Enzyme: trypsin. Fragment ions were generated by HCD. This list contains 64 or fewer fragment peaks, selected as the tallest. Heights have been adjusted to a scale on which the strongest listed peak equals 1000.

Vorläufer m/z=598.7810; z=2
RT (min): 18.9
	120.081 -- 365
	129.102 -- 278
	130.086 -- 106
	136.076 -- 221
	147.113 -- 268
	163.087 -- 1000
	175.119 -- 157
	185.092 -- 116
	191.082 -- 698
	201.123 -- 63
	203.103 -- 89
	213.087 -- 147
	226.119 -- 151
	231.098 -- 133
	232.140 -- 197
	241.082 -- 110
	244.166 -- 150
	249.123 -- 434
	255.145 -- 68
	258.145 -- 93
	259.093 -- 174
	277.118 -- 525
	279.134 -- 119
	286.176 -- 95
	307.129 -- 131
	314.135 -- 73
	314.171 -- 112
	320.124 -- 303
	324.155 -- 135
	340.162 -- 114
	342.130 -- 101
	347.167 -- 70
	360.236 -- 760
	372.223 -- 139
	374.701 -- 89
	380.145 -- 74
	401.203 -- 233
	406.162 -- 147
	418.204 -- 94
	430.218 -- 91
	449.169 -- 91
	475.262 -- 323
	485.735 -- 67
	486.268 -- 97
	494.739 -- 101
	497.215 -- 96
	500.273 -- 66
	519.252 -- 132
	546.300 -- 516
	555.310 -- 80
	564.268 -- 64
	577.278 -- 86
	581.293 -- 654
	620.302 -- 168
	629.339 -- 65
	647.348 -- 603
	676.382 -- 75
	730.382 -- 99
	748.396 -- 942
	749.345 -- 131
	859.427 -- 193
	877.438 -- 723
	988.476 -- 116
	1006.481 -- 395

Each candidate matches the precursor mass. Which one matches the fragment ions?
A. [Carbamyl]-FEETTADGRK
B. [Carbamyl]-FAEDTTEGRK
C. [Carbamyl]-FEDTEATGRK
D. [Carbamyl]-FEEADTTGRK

[Carbamyl]-FEETTADGRK (A).

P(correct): 0.99
Peak assignments:
147.113	y1
360.236	y3
475.262	y4
546.300	y5
647.348	y6
748.396	y7
374.701	y7++
877.438	y8
1006.481	y9
191.082	b1
320.124	b2
449.169	b3
129.102	y1-H2O
130.086	y1-NH3
629.339	y6-H2O
730.382	y7-H2O
859.427	y8-H2O
430.218	y8-H2O++
988.476	y9-H2O
494.739	y9-H2O++
163.087	a1
185.092	TT-H2O internal
203.103	TT internal
213.087	ET-H2O internal
231.098	ET internal
241.082	EE-H2O internal
259.093	EE internal
120.081	immonium F